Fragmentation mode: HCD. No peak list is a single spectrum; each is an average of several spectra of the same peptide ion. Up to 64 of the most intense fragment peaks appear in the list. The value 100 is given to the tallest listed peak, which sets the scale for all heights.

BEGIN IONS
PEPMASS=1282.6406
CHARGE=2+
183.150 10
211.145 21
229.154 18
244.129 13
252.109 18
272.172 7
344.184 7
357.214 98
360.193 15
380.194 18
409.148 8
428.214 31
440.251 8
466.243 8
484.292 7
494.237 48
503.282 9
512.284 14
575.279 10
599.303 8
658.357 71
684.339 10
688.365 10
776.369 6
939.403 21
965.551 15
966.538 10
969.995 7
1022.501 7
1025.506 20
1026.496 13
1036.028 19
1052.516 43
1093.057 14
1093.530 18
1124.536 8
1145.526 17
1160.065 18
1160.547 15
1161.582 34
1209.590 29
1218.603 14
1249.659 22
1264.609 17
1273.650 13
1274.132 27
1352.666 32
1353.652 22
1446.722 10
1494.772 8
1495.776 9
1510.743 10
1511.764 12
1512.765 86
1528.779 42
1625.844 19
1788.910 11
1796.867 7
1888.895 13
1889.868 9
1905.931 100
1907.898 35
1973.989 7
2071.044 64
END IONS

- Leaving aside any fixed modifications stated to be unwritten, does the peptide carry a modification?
  No modification to report.

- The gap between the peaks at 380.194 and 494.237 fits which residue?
  The residue mass of asparagine (N) is 114.043, which matches the gap of 114.043.

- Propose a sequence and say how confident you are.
  LEHNPGQYIPEELRQAGEGEAVK
Confidence: very strong

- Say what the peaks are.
  - 503.282: y5
- 1512.765: y14
- 1625.844: y15
- 1788.910: y16
- 1973.989: y18
- 2071.044: y19
- 1036.028: y19 2+
- 1093.057: y20 2+
- 1161.582: y21 2+
- 380.194: b3
- 494.237: b4
- 776.369: b7
- 1052.516: b9
- 1124.536: b20 2+
- 1160.065: b21 2+
- 1209.590: b22 2+
- 229.154: y2-NH3
- 1494.772: y14-H2O
- 1022.501: b18-H2O 2+
- 466.243: a4
- 1273.650: p-H2O 2+
- 1274.132: p-NH3 2+
- 183.150: IP-CO internal
- 211.145: IP internal
- 252.109: HN internal
- 1160.547: b21 2+ iso1
- 1495.776: y14-H2O iso1

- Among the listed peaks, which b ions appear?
  b3, b4, b7, b9, b20, b21 and b22.

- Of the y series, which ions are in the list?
  y5, y14, y15, y16, y18, y19, y20 and y21.